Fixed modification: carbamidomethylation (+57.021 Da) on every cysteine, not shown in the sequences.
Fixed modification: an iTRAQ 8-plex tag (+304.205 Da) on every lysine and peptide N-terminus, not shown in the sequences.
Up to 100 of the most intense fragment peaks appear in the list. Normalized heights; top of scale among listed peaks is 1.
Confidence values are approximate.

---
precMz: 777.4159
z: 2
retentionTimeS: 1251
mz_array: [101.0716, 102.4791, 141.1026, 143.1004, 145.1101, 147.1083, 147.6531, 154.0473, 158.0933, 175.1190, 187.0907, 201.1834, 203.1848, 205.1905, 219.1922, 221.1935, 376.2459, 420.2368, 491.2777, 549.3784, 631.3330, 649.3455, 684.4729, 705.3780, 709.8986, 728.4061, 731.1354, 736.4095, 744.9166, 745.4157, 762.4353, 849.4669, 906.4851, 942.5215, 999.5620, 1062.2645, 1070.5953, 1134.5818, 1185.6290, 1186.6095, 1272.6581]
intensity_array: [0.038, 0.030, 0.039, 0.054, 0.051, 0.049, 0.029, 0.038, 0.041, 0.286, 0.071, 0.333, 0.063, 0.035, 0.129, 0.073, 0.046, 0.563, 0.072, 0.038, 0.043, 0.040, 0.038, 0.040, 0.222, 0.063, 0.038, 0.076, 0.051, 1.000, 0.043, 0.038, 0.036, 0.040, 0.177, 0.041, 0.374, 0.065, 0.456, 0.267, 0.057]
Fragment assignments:
175.1190: y1 +R
705.3780: y6
1134.5818: y11
420.2368: b1 +D
491.2777: b2 +A
649.3455: b4 +GT
762.4353: b5 +I
849.4669: b6 +S
906.4851: b7 +G
158.0933: y1-NH3
728.4061: y7-CH4SO
999.5620: y10-CH4SO
1070.5953: y11-CH4SO
631.3330: b4-H2O
745.4157: prec-CH4SO²⁺
Assignment: DAGTISGM[Oxidation]NVLR [high, 99%]
Modifications: oxidation on M8; Chemical formula: C57[13C]7H112N19[15N]O22S; Monoisotopic mass: 1552.8186 Da; Cleavages seen: 7 of 11

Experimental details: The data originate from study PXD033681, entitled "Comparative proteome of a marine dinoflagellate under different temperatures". The sample analysed here came from Prorocentrum donghaiense. The study asks how temperature changes the proteome of the marine dinoflagellate Prorocentrum donghaiense. Cultures were acclimated semi-continuously at 19, 22, 25 and 28 °C, and two biological replicates per temperature were combined in one iTRAQ 8-plex set that was fractionated before LC-MS/MS. Sample details: material: cells; medium: K medium in filtered seawater (30 psu); itraq mix: 19, 22, 25 and 28 °C, two biological replicates each. Protein cleavage by trypsin. Which instrument and fragmentation? Q Exactive and HCD.